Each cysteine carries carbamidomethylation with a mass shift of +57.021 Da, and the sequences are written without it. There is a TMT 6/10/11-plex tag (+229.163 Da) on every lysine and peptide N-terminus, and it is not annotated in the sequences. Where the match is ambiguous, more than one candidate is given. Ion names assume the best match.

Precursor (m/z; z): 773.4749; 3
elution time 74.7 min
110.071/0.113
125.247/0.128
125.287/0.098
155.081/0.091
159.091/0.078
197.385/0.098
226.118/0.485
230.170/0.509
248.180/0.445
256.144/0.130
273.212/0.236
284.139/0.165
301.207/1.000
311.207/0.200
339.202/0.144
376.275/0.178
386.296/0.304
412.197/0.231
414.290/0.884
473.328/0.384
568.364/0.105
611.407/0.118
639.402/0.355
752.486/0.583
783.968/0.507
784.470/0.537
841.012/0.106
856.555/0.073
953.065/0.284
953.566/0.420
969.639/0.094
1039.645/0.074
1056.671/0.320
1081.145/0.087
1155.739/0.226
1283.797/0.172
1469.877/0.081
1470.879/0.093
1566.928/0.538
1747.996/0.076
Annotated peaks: 376.275 is y1, 473.328 is y2, 856.555 is y5, 969.639 is y6, 1056.671 is y7, 1155.739 is y8, 1283.797 is y9, 1469.877 is y10, 1566.928 is y11, 783.968 is y11²⁺, 953.065 is y15²⁺, 301.207 is b1, 414.290 is b2, 568.364 is b4, 639.402 is b5, 752.486 is b6, 1039.645 is y7-NH3, 273.212 is a1, 386.296 is a2, 611.407 is a5, 155.081 is PG internal, 226.118 is PGA internal, 256.144 is PW-CO internal, 284.139 is PW internal, 339.202 is IPGA internal, 412.197 is PWQ internal, 159.091 is imm W, 230.170 is cleaved tag, 784.470 is y11²⁺ isotope, 953.566 is y15²⁺ isotope, 1470.879 is y10 isotope
Possible identities:
- AIPGALPWQVSLQVRPK	99%
Mods: only the fixed ones
Calculated monoisotopic mass: 2317.4040 Da
Precursor error: -0.5 ppm
Intensity explained: 87%
Bond coverage: 13 of 16
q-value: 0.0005
Order not shown by the fragments: P3-G4, Q13-R15

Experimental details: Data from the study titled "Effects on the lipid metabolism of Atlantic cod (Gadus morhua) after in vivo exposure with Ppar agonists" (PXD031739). Biological source: Gadus morhua. Sample details: material: liver. Proteins were cut into peptides with trypsin. Fragmentation: HCD; instrument: Q Exactive.